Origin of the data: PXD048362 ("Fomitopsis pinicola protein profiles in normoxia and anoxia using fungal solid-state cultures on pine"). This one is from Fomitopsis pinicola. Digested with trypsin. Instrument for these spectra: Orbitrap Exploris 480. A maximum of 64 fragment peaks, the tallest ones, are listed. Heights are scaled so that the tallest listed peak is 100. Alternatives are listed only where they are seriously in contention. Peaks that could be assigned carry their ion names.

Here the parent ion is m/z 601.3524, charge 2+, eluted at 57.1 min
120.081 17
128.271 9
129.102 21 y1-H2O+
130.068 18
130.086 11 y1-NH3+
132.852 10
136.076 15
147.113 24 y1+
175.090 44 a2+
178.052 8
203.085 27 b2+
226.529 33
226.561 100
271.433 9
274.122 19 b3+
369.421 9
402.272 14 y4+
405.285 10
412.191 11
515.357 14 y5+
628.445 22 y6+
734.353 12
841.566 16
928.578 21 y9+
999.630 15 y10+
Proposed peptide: MAASNVLIVGVK
Certainty: confident
Competing matches: none close
PTMs: none; Elemental formula: C53H96N14O15S; Calculated mass: 1200.6900 Da; Precursor error: +0.2 ppm; Intensity explained: 46%; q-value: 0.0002; Measured neutral mass: 1200.690 Da